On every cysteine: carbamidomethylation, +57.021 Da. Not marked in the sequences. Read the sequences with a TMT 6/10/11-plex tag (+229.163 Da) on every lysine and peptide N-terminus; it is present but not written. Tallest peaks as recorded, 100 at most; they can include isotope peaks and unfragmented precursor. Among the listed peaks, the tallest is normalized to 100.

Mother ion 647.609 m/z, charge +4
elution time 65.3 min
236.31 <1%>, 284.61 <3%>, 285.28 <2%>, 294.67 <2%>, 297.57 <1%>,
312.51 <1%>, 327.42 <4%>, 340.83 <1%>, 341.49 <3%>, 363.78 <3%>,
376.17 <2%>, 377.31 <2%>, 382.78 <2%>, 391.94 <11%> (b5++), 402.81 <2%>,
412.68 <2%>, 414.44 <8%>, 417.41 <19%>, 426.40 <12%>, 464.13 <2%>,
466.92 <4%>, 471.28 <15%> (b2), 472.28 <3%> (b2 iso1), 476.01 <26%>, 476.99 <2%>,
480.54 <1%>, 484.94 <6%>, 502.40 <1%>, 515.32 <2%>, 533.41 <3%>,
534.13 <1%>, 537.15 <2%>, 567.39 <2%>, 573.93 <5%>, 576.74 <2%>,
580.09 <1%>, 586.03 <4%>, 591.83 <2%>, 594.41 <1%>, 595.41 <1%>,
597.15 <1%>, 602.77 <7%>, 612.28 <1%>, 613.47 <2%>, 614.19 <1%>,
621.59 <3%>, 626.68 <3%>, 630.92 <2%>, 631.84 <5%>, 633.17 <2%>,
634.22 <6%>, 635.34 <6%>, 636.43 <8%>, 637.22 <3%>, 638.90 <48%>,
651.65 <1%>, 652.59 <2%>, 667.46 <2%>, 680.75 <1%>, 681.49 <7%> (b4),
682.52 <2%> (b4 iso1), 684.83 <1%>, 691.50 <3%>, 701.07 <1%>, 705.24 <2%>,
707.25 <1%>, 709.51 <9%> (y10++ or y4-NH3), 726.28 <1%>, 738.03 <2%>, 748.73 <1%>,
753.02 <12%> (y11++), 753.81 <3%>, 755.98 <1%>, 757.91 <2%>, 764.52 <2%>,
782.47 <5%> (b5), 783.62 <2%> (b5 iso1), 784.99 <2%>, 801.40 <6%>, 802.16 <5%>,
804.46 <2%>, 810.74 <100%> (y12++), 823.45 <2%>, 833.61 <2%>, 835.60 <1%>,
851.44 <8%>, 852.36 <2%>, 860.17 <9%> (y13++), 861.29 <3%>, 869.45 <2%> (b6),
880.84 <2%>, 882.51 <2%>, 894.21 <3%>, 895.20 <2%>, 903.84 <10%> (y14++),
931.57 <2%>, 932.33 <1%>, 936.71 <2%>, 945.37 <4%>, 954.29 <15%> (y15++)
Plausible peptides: {"LQPLTSVDSDNDFVTPKPR": "99%"}
PTMs: only the fixed ones
Chemical formula: C109[13C]8H189N27[15N]2O36
Theoretical neutral mass: 2586.4059 Da
Backbone bonds with an ion: 6 of 18
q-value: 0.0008
Protein: Condensin complex subunit 1 (Ncapd2, Q8K2Z4)
Residues: 1315-1333
Organism: Mus musculus
Precursor neutral mass: 2586.407 Da
Order taken from the database: L1-Q2, P3-L4, S9-R19

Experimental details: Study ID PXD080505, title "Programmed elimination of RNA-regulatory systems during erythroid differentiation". The study covers Homo sapiens and Mus musculus. Recorded for this sample: material: sorted blood reticulocytes; method: TMT multiplexed, SPS-MS3 with FAIMS; fraction: BPRP fraction 09. Digestion of the proteins employed trypsin. MS/MS fragmentation: CID. Expect fragment mass errors of up to 0.5 m/z.